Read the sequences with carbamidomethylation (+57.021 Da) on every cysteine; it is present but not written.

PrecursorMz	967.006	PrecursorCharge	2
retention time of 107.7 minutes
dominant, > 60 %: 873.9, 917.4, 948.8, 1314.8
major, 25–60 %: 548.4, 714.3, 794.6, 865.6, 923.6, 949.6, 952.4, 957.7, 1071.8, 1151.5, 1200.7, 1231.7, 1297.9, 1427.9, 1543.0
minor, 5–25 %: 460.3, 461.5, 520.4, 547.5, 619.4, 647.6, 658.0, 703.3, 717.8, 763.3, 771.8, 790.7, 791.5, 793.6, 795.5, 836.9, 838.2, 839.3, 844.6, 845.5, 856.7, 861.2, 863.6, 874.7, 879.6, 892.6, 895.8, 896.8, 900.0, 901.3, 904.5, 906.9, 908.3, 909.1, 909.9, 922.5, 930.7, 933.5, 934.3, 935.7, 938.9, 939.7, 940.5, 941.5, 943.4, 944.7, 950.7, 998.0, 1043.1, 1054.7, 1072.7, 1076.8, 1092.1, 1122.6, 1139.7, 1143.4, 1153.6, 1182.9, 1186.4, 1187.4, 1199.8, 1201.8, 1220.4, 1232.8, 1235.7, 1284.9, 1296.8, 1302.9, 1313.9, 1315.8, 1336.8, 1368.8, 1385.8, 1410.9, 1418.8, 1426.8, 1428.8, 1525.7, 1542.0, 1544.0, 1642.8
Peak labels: [(461.5, "y4"), (548.4, "y5 +S"), (647.6, "y6 +V"), (794.6, "y7 +F"), (957.7, "y8 +Y"), (1071.8, "y9 +N"), (1200.7, "y10 +E"), (1314.8, "y11 +N"), (658.0, "y11^2+"), (1427.9, "y12 +L"), (1543.0, "y13 +D"), (873.9, "y15^2+ +GF"), (917.4, "y16^2+ +S"), (619.4, "b6"), (1385.8, "b12"), (1642.8, "b15 +SGL"), (939.7, "y8-18"), (1054.7, "y9-17"), (1296.8, "y11-18"), (844.6, "b8-18"), (845.5, "y14^2+ or b8-17"), (795.5, "y7 iso1"), (940.5, "y8-18 iso1"), (1072.7, "y9 iso1"), (1201.8, "y10 iso1"), (1315.8, "y11 iso1"), (1428.8, "y12 iso1"), (1544.0, "y13 iso1")]
Best hit: VSGFDLNENYFVSGLK(+8)K(+8)
Reliability: very high, 99%
Other candidates: nothing close
Mods: a heavy SILAC label on K16 and a heavy SILAC label on K17; Formula: C76[13C]12H133N17[15N]4O27; Monoisotopic mass: 1931.9964 Da; Cleavages seen: 13 of 16; Organism: Staphylococcus aureus; Precursor neutral mass: 1931.997 Da; Stretches of unproven order: G3-F4, G14-L15

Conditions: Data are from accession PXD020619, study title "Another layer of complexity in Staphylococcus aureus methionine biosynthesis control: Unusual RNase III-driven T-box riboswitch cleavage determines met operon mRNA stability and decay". The sample material stems from Staphylococcus aureus subsp. aureus str. Newman. The protease used was trypsin. The fragments were produced by CID. The fragment scans are low resolution (about ±0.5 m/z).